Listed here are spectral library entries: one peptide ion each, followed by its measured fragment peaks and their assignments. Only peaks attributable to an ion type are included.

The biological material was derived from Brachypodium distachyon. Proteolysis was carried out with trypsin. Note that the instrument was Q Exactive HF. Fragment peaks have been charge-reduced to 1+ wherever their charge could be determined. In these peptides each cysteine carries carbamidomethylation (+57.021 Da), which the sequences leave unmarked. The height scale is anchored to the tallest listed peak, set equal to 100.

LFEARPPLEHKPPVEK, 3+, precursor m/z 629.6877
#1 moz:1887.059; ab:35; label:precursor
#2 moz:1773.970; ab:71; label:y15
#3 moz:1626.895; ab:100; label:y14
#4 moz:1608.892; ab:17; label:y14-H2O
#5 moz:1318.731; ab:38; label:b11
#6 moz:1053.571; ab:16; label:b9
#7 moz:834.487; ab:12; label:y7
#8 moz:749.437; ab:13; label:y13++
#9 moz:697.429; ab:16; label:y6
#10 moz:617.332; ab:17; label:b5
#11 moz:569.330; ab:95; label:y5
#12 moz:261.159; ab:21; label:b2
#13 moz:233.165; ab:63; label:a2
#14 moz:147.113; ab:22; label:y1
#15 moz:130.087; ab:15; label:y1-NH3
#16 moz:129.102; ab:96; label:y1-H2O
#17 moz:120.081; ab:81; label:imm(F)
#18 moz:110.072; ab:26; label:imm(H)
Confidence: 0.99

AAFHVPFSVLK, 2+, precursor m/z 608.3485
#1 moz:926.534; ab:16; label:y8
#2 moz:839.407; ab:7; label:b8-H2O
#3 moz:789.485; ab:25; label:y7
#4 moz:690.420; ab:100; label:y6
#5 moz:526.280; ab:54; label:b5
#6 moz:498.282; ab:20; label:a5
#7 moz:427.209; ab:35; label:b4
#8 moz:399.217; ab:11; label:a4
#9 moz:384.205; ab:9; label:int FHV
#10 moz:285.135; ab:22; label:int FH
#11 moz:260.197; ab:24; label:y2
#12 moz:237.136; ab:16; label:int HV
#13 moz:235.109; ab:7; label:int FS
#14 moz:209.140; ab:15; label:int HV-CO
#15 moz:187.109; ab:14; label:int SV
#16 moz:159.113; ab:21; label:int SV-CO
#17 moz:147.112; ab:48; label:y1
#18 moz:130.086; ab:28; label:y1-NH3
#19 moz:129.102; ab:58; label:y1-H2O
#20 moz:120.081; ab:67; label:imm(F)
#21 moz:110.072; ab:47; label:imm(H)
Confidence: 0.99

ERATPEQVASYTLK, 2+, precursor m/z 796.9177
#1 moz:1592.829; ab:100; label:precursor
#2 moz:1446.718; ab:5; label:b13
#3 moz:1418.723; ab:2; label:a13
#4 moz:1333.637; ab:5; label:b12
#5 moz:1315.627; ab:6; label:b12-H2O
#6 moz:1232.594; ab:2; label:b11
#7 moz:1214.588; ab:2; label:b11-H2O
#8 moz:1204.595; ab:3; label:a11
#9 moz:1135.600; ab:2; label:y10
#10 moz:1069.532; ab:6; label:b10
#11 moz:1051.524; ab:5; label:b10-H2O
#12 moz:982.496; ab:8; label:b9
#13 moz:911.458; ab:4; label:b8
#14 moz:812.388; ab:3; label:b7
#15 moz:732.403; ab:2; label:y13++
#16 moz:684.333; ab:2; label:b6
#17 moz:682.382; ab:2; label:y6
#18 moz:611.344; ab:2; label:y5
#19 moz:524.308; ab:1; label:y4
#20 moz:458.234; ab:3; label:b4
#21 moz:406.699; ab:1; label:b7++
#22 moz:361.244; ab:5; label:y3
#23 moz:352.152; ab:1; label:int SYT
#24 moz:334.140; ab:2; label:int SYT-H2O
#25 moz:260.197; ab:6; label:y2
#26 moz:147.113; ab:11; label:y1
#27 moz:136.076; ab:6; label:imm(Y)
#28 moz:130.087; ab:5; label:y1-NH3
#29 moz:129.102; ab:11; label:y1-H2O
Confidence: 0.98